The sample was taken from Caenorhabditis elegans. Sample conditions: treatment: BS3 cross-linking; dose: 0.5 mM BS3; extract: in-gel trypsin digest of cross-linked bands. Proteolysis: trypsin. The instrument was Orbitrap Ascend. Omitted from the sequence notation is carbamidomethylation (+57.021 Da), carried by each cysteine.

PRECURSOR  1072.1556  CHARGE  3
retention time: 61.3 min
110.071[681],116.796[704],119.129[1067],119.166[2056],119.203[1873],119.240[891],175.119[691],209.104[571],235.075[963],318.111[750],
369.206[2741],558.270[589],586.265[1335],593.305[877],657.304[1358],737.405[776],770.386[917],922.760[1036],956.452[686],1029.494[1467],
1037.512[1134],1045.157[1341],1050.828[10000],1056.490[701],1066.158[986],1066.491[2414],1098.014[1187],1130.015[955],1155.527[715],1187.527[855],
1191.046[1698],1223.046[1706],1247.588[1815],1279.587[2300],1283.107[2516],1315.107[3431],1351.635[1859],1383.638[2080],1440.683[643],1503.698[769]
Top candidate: M[Oxidation]STLHALADM[Oxidation]FSSSYLSQSLCDTFASRR (90%)
PTMs: oxidation on M1 and oxidation on M10 | Formula: C135H212N38O47S3 | Calculated mass: 3213.4529 Da | Mass error: -2.5 ppm | Backbone bonds with an ion: 10 of 27 | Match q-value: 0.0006 | Organism: Caenorhabditis elegans | Measured neutral mass: 3213.445 Da
Peak assignments:
175.12: y1
737.41: y6
369.21: y6^2
1056.49: y18^2
1130.02: y19^2
1187.53: y20^2
1223.05: y21^2
1279.59: y22^2
1315.11: y23^2
1383.64: y24^2
235.08: b2
586.27: b5
657.30: b6
770.39: b7
956.45: b9
1098.01: y19-CH4SO^2
1155.53: y20-CH4SO^2
1191.05: y21-CH4SO^2
1247.59: y22-CH4SO^2
1283.11: y23-CH4SO^2
1351.64: y24-CH4SO^2
318.11: b3-H2O
593.31: b6-CH4SO
558.27: a5
1050.83: precursor-CH4SO^3
1066.16: precursor-H2O^3
1066.49: precursor-NH3^3
209.10: internal HA
110.07: immonium H